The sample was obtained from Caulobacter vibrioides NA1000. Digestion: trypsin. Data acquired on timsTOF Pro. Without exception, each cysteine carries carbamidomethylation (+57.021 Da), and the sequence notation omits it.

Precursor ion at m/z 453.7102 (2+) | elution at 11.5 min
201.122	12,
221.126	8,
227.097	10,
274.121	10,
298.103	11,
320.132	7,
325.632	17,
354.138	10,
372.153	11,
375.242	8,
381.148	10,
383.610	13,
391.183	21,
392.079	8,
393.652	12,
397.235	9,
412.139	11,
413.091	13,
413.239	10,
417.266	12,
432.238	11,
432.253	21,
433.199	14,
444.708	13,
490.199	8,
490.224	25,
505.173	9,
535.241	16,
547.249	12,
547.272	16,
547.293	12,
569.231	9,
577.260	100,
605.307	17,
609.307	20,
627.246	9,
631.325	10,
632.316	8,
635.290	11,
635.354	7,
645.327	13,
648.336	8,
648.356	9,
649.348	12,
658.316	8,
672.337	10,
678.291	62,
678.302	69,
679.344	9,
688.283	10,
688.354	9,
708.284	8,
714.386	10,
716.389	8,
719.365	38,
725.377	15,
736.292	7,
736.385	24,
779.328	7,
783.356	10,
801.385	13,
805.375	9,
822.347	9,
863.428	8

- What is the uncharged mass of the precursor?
  Neutral mass: 905.406 Da; formula: (m/z − 1.00728) × 2.

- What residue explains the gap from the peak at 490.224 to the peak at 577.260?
  Observed 87.036, residue mass 87.032, matched to serine (S).

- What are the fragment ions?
  433.20: y3 +EER, 490.22: y4 +G, 577.26: y5 +S, 678.30: y6 +T, 201.12: a2, 444.71: parent-H2O++

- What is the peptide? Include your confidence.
  DLTSGEER
Certainty: 0.98
Runners-up: nothing close

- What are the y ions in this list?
  y3, y4, y5 and y6.

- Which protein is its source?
  TolB protein (CCNA_00115, A0A0H3C2S9), residues 292 to 299.

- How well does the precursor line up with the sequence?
  Referenced to the computed m/z of 453.7118, the error is -3.5 ppm.